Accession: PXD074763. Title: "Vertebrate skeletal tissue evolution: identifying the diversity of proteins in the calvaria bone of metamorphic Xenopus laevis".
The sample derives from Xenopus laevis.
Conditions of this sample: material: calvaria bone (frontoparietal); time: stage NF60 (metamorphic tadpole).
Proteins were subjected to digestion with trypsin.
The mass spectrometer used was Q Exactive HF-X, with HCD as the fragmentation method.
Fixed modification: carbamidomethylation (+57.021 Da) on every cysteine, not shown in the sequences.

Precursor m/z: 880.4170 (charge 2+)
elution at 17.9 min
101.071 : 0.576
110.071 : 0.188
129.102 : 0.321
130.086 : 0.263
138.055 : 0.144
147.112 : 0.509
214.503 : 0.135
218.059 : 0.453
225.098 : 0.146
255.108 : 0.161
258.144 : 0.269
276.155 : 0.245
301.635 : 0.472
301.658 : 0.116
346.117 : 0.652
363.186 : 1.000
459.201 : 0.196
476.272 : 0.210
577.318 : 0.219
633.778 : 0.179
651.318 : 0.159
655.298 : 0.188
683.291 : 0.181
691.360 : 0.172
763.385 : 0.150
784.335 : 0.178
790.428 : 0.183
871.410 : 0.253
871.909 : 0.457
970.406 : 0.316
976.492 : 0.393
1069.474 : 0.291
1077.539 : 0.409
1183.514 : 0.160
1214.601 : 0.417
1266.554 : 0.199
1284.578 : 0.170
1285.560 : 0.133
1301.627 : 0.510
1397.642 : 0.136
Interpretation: GCQLSHTGEVNTISEK (0.99)
Modified residues: only the fixed ones; Theoretical neutral mass: 1758.8207 Da; Precursor error: -0.7 ppm; Matched intensity: 87%; Backbone bonds with an ion: 13 of 15; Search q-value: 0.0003; Order not fixed by the main ion series: G1-C2, G8-E9
Ion assignments: 363.186 y_3, 346.117 b_3, 101.071 Q immonium, 1301.627 y_12, 147.112 y_1, 871.909 prec-NH3(2+), 218.059 b_2, 1214.601 y_11, 1077.539 y_10, 976.492 y_9, 129.102 y_1-H2O, 970.406 b_9, 1069.474 b_10, 258.144 y_2-H2O, 130.086 y_1-NH3, 871.410 prec-H2O(2+), 276.155 y_2, 577.318 y_5, 476.272 y_4, 1266.554 b_12-H2O, 459.201 b_4, 655.298 a_6, 110.071 H immonium, 790.428 y_7, 683.291 b_6, 633.778 b_12-H2O(2+), 784.335 b_7, 691.360 y_6, 1183.514 b_11, 651.318 y_12(2+), 225.098 internal SH, 1397.642 b_13